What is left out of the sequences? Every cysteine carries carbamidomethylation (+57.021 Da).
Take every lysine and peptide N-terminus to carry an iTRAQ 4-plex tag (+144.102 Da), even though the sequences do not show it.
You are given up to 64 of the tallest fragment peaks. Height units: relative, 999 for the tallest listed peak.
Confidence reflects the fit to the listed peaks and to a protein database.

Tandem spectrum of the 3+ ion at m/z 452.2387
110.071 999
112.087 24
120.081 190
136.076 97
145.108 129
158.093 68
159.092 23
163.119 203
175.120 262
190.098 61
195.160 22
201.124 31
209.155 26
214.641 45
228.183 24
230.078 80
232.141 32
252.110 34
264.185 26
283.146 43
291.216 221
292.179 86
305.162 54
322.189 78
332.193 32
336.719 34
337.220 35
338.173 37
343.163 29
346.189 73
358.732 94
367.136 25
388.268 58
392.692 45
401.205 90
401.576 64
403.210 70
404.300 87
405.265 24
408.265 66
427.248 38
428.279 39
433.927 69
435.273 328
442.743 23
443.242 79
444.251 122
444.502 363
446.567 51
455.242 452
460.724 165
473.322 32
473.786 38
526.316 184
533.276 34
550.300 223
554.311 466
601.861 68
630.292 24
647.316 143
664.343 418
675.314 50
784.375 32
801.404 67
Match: FYVHNDIFR (confident, 99%)
Modifications: only the fixed ones
Formula: C62[13C]3H91N16[15N]O15
Theoretical neutral mass: 1353.6952 Da
Mass error: -0.7 ppm
Intensity explained: 70%
Bond coverage: 8 of 8
From protein: Ras GTPase-activating protein-binding protein 1 (G3BP1, Q13283)
Position in protein: 124-132
Precursor neutral mass: 1353.694 Da
Interpreted peaks: 110.07 is immonium H | 554.31 is b3 | 455.24 is b2 | 664.34 is y5 | 435.27 is y3 | 175.12 is y1 | 550.30 is y4 | 120.08 is immonium F | 526.32 is a3 | 460.72 is b6²⁺ | 647.32 is y5-NH3 | 145.11 is intact tag | 136.08 is immonium Y | 401.21 is y6²⁺ | 292.18 is b1 | 230.08 is int. ND | 322.19 is y2 | 346.19 is b4²⁺ | 403.21 is b5²⁺ | 158.09 is y1-NH3 | 801.40 is y6 | 305.16 is y2-NH3 | 446.57 is p-NH3³⁺ | 392.69 is y6-NH3²⁺ | 427.25 is a2 | 533.28 is y4-NH3 | 252.11 is int. HN | 784.38 is y6-NH3 | 343.16 is int. NDI | 264.19 is a1 | 367.14 is int. HND | 112.09 is immonium R-NH3

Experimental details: Sample origin: Homo sapiens. Sample details: strain: HCT116; material: cells; health: colorectal cancer; itraq mix: metastatic clone (116, 117) vs non-metastatic parent clone (114, 115). Protease used: trypsin. Instrument used: LTQ Orbitrap Velos.